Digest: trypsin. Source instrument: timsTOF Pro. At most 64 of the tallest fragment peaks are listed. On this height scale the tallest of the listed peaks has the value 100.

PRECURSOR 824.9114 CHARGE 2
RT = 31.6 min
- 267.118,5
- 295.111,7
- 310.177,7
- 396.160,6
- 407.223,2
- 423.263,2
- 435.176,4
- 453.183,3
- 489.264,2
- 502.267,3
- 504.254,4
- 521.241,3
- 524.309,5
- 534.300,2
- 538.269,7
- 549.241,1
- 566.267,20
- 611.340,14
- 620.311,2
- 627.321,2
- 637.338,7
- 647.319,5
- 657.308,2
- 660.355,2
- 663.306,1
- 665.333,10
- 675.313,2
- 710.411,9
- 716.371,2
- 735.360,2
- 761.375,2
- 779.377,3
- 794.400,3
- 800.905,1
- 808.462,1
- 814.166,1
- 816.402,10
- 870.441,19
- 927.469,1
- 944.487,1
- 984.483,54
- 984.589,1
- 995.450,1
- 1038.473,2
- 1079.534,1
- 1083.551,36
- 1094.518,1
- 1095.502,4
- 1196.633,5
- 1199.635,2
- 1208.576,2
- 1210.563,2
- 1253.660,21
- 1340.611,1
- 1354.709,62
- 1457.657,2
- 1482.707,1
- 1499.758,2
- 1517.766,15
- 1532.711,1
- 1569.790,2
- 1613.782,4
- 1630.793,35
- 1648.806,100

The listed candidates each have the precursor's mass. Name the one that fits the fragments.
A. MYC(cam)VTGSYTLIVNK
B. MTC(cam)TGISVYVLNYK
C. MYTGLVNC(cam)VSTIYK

C, MYTGLVNC(cam)VSTIYK. Matched fragment ions of the b and y series: 3 for A, 2 for B and 19 for C.

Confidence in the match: 0.99
Fragment annotation: 310.18 [y2], 423.26 [y3], 524.31 [y4], 611.34 [y5], 710.41 [y6], 870.44 [y7], 984.48 [y8], 1083.55 [y9], 1196.63 [y10], 1253.66 [y11], 1354.71 [y12], 1517.77 [y13], 295.11 [b2], 396.16 [b3], 453.18 [b4], 566.27 [b5], 665.33 [b6], 779.38 [b7], 1038.47 [b9], 1499.76 [y13-H2O], 435.18 [b4-H2O], 647.32 [b6-H2O], 761.38 [b7-H2O], 267.12 [a2], 538.27 [a5], 637.34 [a6], 816.40 [precursor-NH3^2], 1648.81 [precursor]